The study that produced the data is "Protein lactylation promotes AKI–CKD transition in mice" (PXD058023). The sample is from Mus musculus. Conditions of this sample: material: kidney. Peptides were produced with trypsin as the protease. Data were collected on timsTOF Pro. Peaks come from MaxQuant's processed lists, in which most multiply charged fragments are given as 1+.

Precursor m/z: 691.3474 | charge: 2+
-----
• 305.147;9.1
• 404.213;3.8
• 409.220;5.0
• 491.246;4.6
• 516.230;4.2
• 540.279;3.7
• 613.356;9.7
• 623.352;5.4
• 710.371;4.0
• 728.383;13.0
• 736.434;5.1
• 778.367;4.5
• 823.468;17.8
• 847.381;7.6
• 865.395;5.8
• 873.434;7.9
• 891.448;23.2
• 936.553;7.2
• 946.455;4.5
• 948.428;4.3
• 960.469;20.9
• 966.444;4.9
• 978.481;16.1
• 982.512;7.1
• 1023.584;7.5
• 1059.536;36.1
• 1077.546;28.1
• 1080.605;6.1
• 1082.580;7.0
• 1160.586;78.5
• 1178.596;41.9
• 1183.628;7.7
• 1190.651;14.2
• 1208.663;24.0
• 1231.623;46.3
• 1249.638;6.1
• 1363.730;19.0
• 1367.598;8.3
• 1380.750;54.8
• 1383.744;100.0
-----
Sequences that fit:
  IVADK[hydroxyisobutyryl]DYSVTAN: good, 90%
Modifications: hydroxyisobutyrylation on K5
Chemical formula: C60H96N14O23
Theoretical neutral mass: 1380.6773 Da
Error: +2.1 ppm
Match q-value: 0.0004
Protein match: L-lactate dehydrogenase B chain (Ldhb, P16125)
Precursor neutral mass: 1380.680 Da
Specificity: one end was not made by the enzyme
Assignments:
305.147  y3
404.213  y4
491.246  y5
613.356  b5
728.383  b6
891.448  b7
978.481  b8
1077.546  b9
1178.596  b10
1249.638  b11
966.444  y8-NH3
710.371  b6-H2O
873.434  b7-H2O
960.469  b8-H2O
1059.536  b9-H2O
1160.586  b10-H2O
1231.623  b11-H2O
516.230  internal ADK[hydroxyisobutyryl]D